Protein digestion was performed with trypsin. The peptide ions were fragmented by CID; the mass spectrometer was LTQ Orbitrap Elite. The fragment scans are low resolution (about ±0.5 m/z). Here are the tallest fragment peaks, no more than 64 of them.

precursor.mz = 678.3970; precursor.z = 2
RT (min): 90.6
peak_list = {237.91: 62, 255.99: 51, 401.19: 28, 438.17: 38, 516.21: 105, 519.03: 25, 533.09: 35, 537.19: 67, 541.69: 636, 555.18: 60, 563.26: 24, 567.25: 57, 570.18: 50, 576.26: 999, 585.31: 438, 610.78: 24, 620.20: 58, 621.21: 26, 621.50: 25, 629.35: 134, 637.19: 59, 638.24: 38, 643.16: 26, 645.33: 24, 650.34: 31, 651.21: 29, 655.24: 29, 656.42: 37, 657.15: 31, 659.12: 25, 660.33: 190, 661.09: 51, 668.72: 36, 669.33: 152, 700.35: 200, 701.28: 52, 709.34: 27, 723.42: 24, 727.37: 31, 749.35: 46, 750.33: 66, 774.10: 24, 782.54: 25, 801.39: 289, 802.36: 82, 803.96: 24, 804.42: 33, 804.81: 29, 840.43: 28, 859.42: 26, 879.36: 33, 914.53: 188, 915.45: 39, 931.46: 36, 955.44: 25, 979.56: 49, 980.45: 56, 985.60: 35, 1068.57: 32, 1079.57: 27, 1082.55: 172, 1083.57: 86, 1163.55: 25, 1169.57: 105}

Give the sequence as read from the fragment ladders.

Precursor record: m/z 678.3970 | charge 2+ | neutral mass 1354.779 Da.

y ions, from the C-terminus, starting at water plus a proton (19.018):
y(n) 401.19: +382.17 = residues left unassigned
y(n) 516.21: +115.02 = D
y(n) 629.35: +113.14 = L/I
y(n) 700.35: +71.00 = A
y(n) 801.39: +101.04 = T
y(n) 914.53: +113.14 = L/I
y(n) 985.60: +71.07 = A
y(n) 1082.55: +96.95 = P
y(n) 1169.57: +87.02 = S
Going from the last y ion to the whole peptide (MH+): 186.22 = a gap consistent with W, or A + D, or E + G, or S + V

From a start of one proton (1.007), the b ions read from the N-terminal end:
b(n) 555.18: +554.17 = residues left unassigned
b(n) 727.37: +172.19 = a gap consistent with A + T, or D + G
b(n) 840.43: +113.06 = L/I
b(n) 955.44: +115.01 = D
b(n) 1068.57: +113.13 = L/I
Gap between the last b ion and the whole peptide (MH+, less water): 269.21 = a gap consistent with L/I + R

These singly charged ions give only part of the sequence: (186.22 Da)SPALTALDL(269.21 Da). L is written for L/I.

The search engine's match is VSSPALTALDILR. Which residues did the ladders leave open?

The gap of 186.22 is VS, calculated 186.100.
The gap of 269.21 is LR, calculated 269.185.
The peptide's calculated mass is 1354.782 Da.

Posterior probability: 99%
Annotation: {"b3-H2O": 255.99, "y3": 401.19, "y4": 516.21, "b6-H2O": 537.19, "y10 2+": 541.69, "b6": 555.18, "y11-H2O 2+": 576.26, "y11 2+": 585.31, "y5": 629.35, "prec-H2O 2+": 669.33, "y6": 700.35, "y6 M+1": 701.28, "b8-H2O": 709.34, "b8": 727.37, "y7": 801.39, "y7 M+1": 802.36, "b9": 840.43, "y8": 914.53, "y8 M+1": 915.45, "b10": 955.44, "y9": 985.60, "b11": 1068.57, "y10": 1082.55, "y10 M+1": 1083.57, "b12-H2O": 1163.55, "y11": 1169.57}